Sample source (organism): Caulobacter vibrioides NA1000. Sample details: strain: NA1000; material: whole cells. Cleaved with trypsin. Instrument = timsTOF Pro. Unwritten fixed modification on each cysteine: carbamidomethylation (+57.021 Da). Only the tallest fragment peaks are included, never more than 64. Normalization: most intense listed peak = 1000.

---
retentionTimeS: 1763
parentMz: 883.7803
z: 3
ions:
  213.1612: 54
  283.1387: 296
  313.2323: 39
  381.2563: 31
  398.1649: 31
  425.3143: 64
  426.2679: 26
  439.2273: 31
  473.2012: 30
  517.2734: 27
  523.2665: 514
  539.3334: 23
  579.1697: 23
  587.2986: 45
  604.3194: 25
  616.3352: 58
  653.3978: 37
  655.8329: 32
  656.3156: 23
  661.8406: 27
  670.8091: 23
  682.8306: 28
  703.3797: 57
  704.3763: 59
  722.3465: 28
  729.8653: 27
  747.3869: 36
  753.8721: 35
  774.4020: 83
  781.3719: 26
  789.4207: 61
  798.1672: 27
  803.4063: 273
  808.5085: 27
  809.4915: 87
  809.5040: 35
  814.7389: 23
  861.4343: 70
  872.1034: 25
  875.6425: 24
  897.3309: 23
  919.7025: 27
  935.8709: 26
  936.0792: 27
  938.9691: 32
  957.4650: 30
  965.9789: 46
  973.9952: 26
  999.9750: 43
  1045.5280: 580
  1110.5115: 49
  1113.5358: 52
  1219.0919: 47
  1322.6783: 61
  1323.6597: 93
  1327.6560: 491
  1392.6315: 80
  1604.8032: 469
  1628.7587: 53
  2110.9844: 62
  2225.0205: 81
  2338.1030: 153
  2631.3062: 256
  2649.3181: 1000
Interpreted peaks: {"y5": 517.2734, "y6 +V": 616.3352, "y7 +S": 703.3797, "y8 +A": 774.4020, "y9 +S": 861.4343, "y11 +PS": 1045.5280, "y11(2+)": 523.2665, "y12(2+) +Q": 587.2986, "y14 +PG": 1327.6560, "y17 +GED": 1628.7587, "y21": 2110.9844, "y22 +N": 2225.0205, "y23 +I": 2338.1030, "y24(2+) +V": 1219.0919, "b2 +VL": 213.1612, "b4 +VI": 425.3143, "b6 +NN": 653.3978, "b7 +R": 809.5040, "b11(2+)": 604.3194, "b12 +D": 1322.6783, "b12(2+)": 661.8406, "b15 +PGQ": 1604.8032, "b19(2+)": 973.9952, "y14-NH3(2+)": 655.8329, "b14-H2O(2+)": 729.8653, "prec": 2649.3181, "internal-PGQ": 283.1387, "internal-DPGQ": 398.1649}
Hits:
1. VLVINNRPDGEDPGQPSSASVEAAAR, probability 0.99
Mods: none
Error: +1.4 ppm
Explained intensity: 72%
Cleavages seen: 16 of 25
From protein: Phosphatase (CCNA_00973, A0A0H3C6T6)
Protein positions: 31-56
Neutral mass: 2648.319 Da
Peptide ends: one end was not made by the enzyme
Order not fixed by the main ion series: V1-L2, P8-D9, G10-E11, P13-G14, P16-S17, E22-R26